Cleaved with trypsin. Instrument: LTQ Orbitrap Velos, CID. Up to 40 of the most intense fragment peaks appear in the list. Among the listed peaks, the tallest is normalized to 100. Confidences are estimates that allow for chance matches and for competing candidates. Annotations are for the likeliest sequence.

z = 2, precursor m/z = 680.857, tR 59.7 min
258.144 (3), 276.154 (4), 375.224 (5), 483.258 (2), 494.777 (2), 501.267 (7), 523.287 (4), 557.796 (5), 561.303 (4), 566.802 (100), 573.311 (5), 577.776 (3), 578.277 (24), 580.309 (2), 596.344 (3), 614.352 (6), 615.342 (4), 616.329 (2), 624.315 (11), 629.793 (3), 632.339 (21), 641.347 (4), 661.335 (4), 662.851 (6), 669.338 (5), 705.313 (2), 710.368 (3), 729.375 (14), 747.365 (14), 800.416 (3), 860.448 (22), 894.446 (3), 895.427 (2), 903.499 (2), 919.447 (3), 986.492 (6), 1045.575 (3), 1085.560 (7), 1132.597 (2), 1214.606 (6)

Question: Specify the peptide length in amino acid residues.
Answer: Length: 12 residues.

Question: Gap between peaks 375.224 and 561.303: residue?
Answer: A gap of 186.079 fits tryptophan (W), residue mass 186.079.

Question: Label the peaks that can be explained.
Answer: 258.144 [y2-H2O]; 276.154 [y2]; 375.224 [y3]; 483.258 [b5-H2O]; 494.777 [y8(2+)]; 501.267 [b5]; 523.287 [y9(2+)]; 557.796 [y10-H2O(2+)]; 561.303 [y4]; 566.802 [y10(2+)]; 596.344 [b6-H2O]; 614.352 [b6]; 624.315 [y11(2+)]; 632.339 [y5]; 729.375 [b7]; 747.365 [y6]; 800.416 [b8]; 860.448 [y7]; 986.492 [b9]; 1045.575 [y9]; 1085.560 [b10]; 1132.597 [y10]; 1214.606 [b11]

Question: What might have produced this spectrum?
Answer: LDSGKLDAWVEK
Probability: 0.99